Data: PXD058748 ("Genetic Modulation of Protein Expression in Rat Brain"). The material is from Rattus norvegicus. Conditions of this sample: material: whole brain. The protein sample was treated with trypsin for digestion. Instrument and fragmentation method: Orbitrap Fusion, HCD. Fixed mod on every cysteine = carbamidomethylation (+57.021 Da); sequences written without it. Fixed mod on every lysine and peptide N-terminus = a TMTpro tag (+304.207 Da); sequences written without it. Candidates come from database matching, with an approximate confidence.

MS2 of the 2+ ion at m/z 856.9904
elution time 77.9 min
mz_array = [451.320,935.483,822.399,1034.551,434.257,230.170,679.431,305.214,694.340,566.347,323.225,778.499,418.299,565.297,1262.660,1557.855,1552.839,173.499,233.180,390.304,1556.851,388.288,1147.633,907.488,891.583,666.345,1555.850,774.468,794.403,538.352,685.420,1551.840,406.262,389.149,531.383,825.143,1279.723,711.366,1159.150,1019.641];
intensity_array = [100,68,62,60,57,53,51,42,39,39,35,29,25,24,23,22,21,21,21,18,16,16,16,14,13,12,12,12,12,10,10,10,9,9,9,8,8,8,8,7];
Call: EMEQLVLDK, probability 99%
PTMs: only the fixed ones
Formula: C63[13C]14H131N13[15N]4O23S
Monoisotopic mass: 1711.9676 Da
Backbone bonds with an ion: 8 of 8
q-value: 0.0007
Taxon: Rattus norvegicus
Stretches of unproven order: none
Peak assignments: y1+ = 451.320, y2+ = 566.347, y3+ = 679.431, y4+ = 778.499, y5+ = 891.583, y6+ = 1019.641, y8+ = 1279.723, b1+ = 434.257, b2+ = 565.297, b3+ = 694.340, b4+ = 822.399, b5+ = 935.483, b6+ = 1034.551, b7+ = 1147.633, b8+ = 1262.660, a1+ = 406.262, a3+ = 666.345, a4+ = 794.403, a5+ = 907.488, internal MEQ = 389.149, tag ion = 305.214